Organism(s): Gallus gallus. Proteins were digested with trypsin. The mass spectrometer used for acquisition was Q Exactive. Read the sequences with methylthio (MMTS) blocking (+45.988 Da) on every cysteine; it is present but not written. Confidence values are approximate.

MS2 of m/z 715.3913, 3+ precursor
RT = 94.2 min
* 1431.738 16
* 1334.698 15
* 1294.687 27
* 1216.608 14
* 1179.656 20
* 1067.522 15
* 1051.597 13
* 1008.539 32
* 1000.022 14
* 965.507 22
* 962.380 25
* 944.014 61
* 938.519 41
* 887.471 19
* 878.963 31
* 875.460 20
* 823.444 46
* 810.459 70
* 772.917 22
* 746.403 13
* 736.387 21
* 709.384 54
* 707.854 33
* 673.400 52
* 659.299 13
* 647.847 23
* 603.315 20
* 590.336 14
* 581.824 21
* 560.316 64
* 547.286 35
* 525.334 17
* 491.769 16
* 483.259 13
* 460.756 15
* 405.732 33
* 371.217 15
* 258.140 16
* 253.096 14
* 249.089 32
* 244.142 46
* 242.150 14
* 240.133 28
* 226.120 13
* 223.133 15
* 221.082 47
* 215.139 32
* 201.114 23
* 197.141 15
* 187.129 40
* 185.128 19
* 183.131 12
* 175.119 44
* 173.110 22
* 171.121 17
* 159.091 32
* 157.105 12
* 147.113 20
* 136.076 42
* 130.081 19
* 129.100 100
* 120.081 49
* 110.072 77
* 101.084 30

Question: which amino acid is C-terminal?
R (arginine).

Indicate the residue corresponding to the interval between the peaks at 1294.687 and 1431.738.
Gap 137.051: histidine (H), residue mass 137.059.

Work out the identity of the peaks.
175.119 (y1), 560.316 (y5), 673.400 (y6), 810.459 (y7), 405.732 (y7 2+), 938.519 (y8), 1051.597 (y9), 1179.656 (y10), 590.336 (y10 2+), 1294.687 (y11), 647.847 (y11 2+), 1431.738 (y12), 772.917 (y13 2+), 823.444 (y14 2+), 887.471 (y15 2+), 944.014 (y16 2+), 1008.539 (y17 2+), 965.507 (b8), 483.259 (b8 2+), 547.286 (b9 2+), 1334.698 (b11), 736.387 (b12 2+), 460.756 (y8-H2O 2+), 581.824 (y10-NH3 2+), 878.963 (y15-NH3 2+), 1000.022 (y17-NH3 2+), 240.133 (b2-H2O), 709.384 (precursor-H2O 3+), 185.128 (internal AI), 215.139 (internal TI), 242.150 (internal LQ), 253.096 (internal HD), 110.072 (imm. H)

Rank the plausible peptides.
KELQTIHDQLQHLSNAIR
How sure: 0.99

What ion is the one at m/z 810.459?
At m/z 810.459 the ion is y7, which denotes the last 7 residues (HLSNAIR), charge 1+.